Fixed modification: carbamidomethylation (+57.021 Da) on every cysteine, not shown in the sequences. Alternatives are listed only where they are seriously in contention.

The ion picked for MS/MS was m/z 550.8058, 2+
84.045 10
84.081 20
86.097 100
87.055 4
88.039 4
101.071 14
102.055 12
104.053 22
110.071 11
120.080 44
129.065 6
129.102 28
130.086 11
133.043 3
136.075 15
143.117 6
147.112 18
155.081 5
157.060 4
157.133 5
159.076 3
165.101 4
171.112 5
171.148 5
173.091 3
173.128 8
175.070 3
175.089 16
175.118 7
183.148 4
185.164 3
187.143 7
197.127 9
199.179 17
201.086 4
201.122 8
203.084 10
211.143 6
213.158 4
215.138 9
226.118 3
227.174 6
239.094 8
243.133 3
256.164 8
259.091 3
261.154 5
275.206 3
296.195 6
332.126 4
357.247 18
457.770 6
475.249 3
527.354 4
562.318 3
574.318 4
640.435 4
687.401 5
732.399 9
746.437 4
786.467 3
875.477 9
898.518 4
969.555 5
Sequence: MAEELGLPIK
Match probability: 0.99
Modified residues: none
Elemental formula: C49H85N11O15S
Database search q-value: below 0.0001
Order not fixed by the main ion series: G6-L7, P8-I9
Labelled peaks: 84.045 imm(E-H2O), 84.081 imm(K-NH3), 86.097 imm(L/I), 102.055 imm(E), 104.053 imm(M), 129.102 y1-H2O, 130.086 y1-NH3, 147.112 y1, 175.089 a2, 203.084 b2, 332.126 b3, 357.247 y3, 527.354 y5, 640.435 y6, 898.518 y8, 969.555 y9
Probably mixed in: LTVVLVDVNK (2+, m/z 550.34): 215.138 b2, 261.154 y2, 475.249 y4, 574.318 y5, 687.401 y6, 786.467 y7

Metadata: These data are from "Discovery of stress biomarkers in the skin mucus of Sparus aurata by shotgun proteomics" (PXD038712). Sample species: Sparus aurata. Recorded for this sample: material: skin mucus; treatment: repeated net-handling. Digestion was done with trypsin. The peptides were measured on Q Exactive.